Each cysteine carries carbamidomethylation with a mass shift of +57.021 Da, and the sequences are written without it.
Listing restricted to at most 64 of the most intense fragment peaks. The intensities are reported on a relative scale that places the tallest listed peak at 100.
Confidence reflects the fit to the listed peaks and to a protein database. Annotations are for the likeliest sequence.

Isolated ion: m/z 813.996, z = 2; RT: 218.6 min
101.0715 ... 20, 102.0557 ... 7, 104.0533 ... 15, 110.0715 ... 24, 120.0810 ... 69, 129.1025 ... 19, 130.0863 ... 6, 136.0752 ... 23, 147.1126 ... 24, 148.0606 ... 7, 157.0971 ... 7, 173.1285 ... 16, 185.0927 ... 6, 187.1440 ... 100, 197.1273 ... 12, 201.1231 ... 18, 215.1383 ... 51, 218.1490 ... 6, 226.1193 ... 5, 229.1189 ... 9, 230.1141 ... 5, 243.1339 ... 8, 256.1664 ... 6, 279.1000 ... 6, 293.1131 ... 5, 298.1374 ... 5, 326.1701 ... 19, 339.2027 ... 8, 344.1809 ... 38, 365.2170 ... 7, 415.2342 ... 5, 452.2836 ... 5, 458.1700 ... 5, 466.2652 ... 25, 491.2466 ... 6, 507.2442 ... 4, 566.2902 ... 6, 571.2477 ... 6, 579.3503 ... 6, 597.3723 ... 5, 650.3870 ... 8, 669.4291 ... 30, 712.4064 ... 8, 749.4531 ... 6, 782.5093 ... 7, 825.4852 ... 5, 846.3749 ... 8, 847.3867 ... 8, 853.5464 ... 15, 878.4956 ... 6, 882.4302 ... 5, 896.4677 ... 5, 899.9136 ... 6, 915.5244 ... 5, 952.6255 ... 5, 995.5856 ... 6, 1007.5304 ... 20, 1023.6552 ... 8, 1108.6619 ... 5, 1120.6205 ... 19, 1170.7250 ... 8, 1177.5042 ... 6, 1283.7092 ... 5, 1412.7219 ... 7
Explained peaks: y1 = 147.1126, y2 = 218.1490, y6 = 669.4291, y7 = 782.5093, y8 = 853.5464, y9 = 952.6255, y10 = 1023.6552, y11 = 1170.7250, b2 = 215.1383, b3 = 344.1809, y1-H2O = 129.1025, y1-NH3 = 130.0863, y2-NH3 = 201.1231, b2-H2O = 197.1273, b3-H2O = 326.1701, a2 = 187.1440, internal-PQ = 226.1193, internal-EL = 243.1339, internal-LPQ = 339.2027, internal-LPQL = 452.2836, internal-TELF = 491.2466, imm(Q) = 101.0715, imm(E) = 102.0557, imm(F) = 120.0810
Peptide call: ITELFAVALPQLLAK
Match probability: 0.99
Formula: C78H131N17O20
Calculated mass: 1625.9756 Da
Matched intensity: 59%
Bonds covered: 10 of 14
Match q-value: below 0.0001
Organism: Homo sapiens
Measured neutral mass: 1625.977 Da
Order not fixed by the main ion series: I1-T2, P10-L13

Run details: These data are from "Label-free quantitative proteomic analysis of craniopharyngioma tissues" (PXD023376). Sample origin: Homo sapiens. Recorded for this sample: material: tumor tissue; clinical group: papillary craniopharyngioma. Protein cleavage by trypsin. The fragmentation method was HCD, and the measurements were made on Q Exactive Plus.